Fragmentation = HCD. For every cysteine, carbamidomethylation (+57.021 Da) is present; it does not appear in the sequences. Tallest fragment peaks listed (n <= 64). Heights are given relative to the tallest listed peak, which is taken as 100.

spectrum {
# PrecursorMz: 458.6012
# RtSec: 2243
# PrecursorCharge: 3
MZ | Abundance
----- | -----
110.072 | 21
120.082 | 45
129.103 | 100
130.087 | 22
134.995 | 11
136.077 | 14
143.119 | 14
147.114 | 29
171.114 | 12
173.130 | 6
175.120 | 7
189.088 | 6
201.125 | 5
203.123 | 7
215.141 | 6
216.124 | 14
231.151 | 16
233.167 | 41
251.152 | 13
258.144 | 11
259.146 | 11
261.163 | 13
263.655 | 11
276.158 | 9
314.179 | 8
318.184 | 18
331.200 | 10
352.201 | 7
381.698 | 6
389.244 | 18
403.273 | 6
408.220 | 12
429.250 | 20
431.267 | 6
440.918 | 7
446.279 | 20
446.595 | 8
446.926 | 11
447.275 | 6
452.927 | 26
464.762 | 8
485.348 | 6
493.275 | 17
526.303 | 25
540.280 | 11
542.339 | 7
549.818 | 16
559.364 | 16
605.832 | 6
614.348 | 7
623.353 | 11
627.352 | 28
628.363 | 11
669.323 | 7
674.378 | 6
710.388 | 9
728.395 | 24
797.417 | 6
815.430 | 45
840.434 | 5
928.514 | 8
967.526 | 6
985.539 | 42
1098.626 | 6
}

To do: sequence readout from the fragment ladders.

The uncharged mass of the precursor at m/z 458.6012 (3+) is 1372.782 Da.

Start at 19.018 (water plus a proton) and follow the y series from the C-terminus:
y1 147.114: +128.096 = K
y2 276.158: +129.044 = E
y3 389.244: +113.086 = L/I
y4 526.303: +137.059 = H
y5 627.352: +101.049 = T
y6 728.395: +101.043 = T
y7 815.430: +87.035 = S
y8 928.514: +113.084 = L/I
Intact peptide (MH+) less the final y ion: 445.28 = residues left unassigned

Reading from the N-terminal end, the b series starts at a proton (1.007):
b ion 446.279: +445.272 = residues left unassigned
b ion 559.364: +113.085 = L/I
b ion 985.539: +426.175 = residues left unassigned
b ion 1098.626: +113.087 = L/I
Remainder from the last b ion to MH+ minus water: 257.15 = maybe E + K, or R + T; order not shown

Together the steps give <445.272>LSTTHLEK, with each open stretch written as its mass. Read L as L or I.

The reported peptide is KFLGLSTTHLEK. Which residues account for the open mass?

Gap 445.272 -> KFLG (445.269)
The whole peptide comes to 1372.771 Da, against 1372.782 measured.

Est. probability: 0.99
Ions assigned: 110.07 [H immonium], 120.08 [F immonium], 129.10 [y1-H2O], 130.09 [y1-NH3], 143.12 [int LG-CO], 147.11 [y1], 171.11 [int LG], 173.13 [int LS-CO], 189.09 [int ST], 201.13 [int LS], 233.17 [int FL-CO], 251.15 [int HL], 258.14 [y2-H2O], 259.15 [b2-NH3], 261.16 [int FL], 263.66 [y4++], 276.16 [y2], 314.18 [y5++], 318.18 [int FLG], 352.20 [int THL], 389.24 [y3], 408.22 [y7++], 429.25 [b4-NH3], 431.27 [int FLGL], 446.28 [b4], 452.93 [prec-NH3+++], 464.76 [y8++], 493.28 [b9++], 526.30 [y4], 542.34 [b5-NH3], 549.82 [b10++], 559.36 [b5], 605.83 [b11-NH3++], 614.35 [b11++], 623.35 [y11++], 627.35 [y5], 710.39 [y6-H2O], 728.40 [y6], 797.42 [y7-H2O], 815.43 [y7], 928.51 [y8], 985.54 [b9], 1098.63 [b10]